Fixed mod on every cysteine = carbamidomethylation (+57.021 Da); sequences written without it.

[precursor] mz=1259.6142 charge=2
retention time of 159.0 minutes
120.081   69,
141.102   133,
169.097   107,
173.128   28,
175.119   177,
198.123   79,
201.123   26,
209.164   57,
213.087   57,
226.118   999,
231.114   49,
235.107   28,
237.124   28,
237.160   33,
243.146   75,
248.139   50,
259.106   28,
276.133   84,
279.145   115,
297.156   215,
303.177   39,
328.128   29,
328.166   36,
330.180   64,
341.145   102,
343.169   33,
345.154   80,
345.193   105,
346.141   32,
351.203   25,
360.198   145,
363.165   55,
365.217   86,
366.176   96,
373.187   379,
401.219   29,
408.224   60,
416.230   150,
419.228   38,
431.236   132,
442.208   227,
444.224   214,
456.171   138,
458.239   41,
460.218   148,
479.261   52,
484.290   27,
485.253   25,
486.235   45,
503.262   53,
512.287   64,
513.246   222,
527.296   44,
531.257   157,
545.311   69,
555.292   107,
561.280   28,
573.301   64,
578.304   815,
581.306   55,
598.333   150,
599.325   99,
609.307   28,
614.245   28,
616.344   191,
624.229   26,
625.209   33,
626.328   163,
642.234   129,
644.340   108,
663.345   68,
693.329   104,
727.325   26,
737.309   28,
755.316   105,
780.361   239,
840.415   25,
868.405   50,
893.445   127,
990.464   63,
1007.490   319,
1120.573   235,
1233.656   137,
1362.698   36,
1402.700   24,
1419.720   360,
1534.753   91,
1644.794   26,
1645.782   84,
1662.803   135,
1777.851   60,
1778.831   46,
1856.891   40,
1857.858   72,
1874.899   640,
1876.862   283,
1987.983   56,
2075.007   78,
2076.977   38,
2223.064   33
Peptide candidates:
1. APQFSLPDQDGEIINLSDFAGQR	99%
Modifications: none | Calculated monoisotopic mass: 2517.2136 Da | Mass error: +0.1 ppm | Intensity explained: 75%
Interpreted peaks: y1+ +R at 175.12; y2+ +Q at 303.18; y3+ +G at 360.20; y4+ +A at 431.24; y5+ +F at 578.30; y6+ +D at 693.33; y7+ +S at 780.36; y8+ +L at 893.45; y9+ +N at 1007.49; y10+ +I at 1120.57; y11+ +I at 1233.66; y12+ +E at 1362.70; y13+ +G at 1419.72; y14+ +D at 1534.75; y15+ +Q at 1662.80; y17+ +PD at 1874.90; y18+ +L at 1987.98; y19+ +S at 2075.01; b2+ +AP at 169.10; b3+ +Q at 297.16; b4+ +F at 444.22; b5+ +S at 531.26; b6+ +L at 644.34; y3-NH3+ at 343.17; y5-NH3+ at 561.28; y9-NH3+ at 990.46; y13-NH3+ at 1402.70; y15-H2O+ at 1644.79; y15-NH3+ at 1645.78; y17-NH3+ at 1857.86; b3-H2O+ at 279.15; b5-H2O+ at 513.25; b6-H2O+ at 626.33; a2+ at 141.10; a4+ at 416.23; a5+ at 503.26; a6+ at 616.34; internal-SL-CO at 173.13; internal-PQ-CO at 198.12; internal-SL at 201.12; internal-PD at 213.09; internal-PQ at 226.12; internal-FS at 235.11; internal-QF-CO at 248.14; internal-QF at 276.13; internal-PDQ at 341.15; internal-QFS-H2O at 345.15; internal-QFS at 363.17; internal-PQF at 373.19; internal-PDQD at 456.17; internal-PQFS at 460.22; internal-PQFSL at 573.30; internal-PDQDGE at 642.23; Imm-F at 120.08

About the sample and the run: The study covers Candida albicans and Proteus mirabilis HI4320. Sample details: strain: HI4320; medium: KBM cell culture medium; treatment: none (unconditioned medium); time: 5 h. Protease used: trypsin. The mass spectrometer was Q Exactive HF.